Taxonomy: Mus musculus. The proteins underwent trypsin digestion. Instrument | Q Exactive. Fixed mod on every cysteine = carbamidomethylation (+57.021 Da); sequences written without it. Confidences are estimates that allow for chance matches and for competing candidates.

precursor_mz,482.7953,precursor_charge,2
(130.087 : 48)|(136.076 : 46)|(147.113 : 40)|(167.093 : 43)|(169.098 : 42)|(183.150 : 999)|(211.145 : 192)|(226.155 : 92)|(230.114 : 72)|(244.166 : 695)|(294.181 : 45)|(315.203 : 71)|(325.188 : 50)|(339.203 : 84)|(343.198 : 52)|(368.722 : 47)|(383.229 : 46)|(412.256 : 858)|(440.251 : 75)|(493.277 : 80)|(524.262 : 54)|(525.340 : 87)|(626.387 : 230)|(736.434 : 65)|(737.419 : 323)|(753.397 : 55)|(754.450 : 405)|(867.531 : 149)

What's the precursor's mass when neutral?
963.576 Da, calculated as (m/z − 1.00728) × 2.

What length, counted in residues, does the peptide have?
The peptide is 9 residues long.

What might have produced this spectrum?
PIQTLPAPK (very high, 99%)

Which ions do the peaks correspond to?
147.113 = y_1, 244.166 = y_2, 315.203 = y_3, 412.256 = y_4, 525.340 = y_5, 626.387 = y_6, 754.450 = y_7, 867.531 = y_8, 211.145 = b_2, 339.203 = b_3, 440.251 = b_4, 130.087 = y_1-NH3, 226.155 = y_2-H2O, 736.434 = y_7-H2O, 737.419 = y_7-NH3, 368.722 = y_7-H2O++, 183.150 = a_2, 169.098 = internal-PA, 230.114 = internal-QT, 325.188 = internal-IQT-H2O, 343.198 = internal-IQT, 383.229 = internal-TLPA

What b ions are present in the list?
b2, b3 and b4.

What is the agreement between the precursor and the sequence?
+0.8 ppm, based on a calculated m/z of 482.7949.

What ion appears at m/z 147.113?
The ion y_1 gives the peak at m/z 147.113; it corresponds to the last residue (K), charge 1+.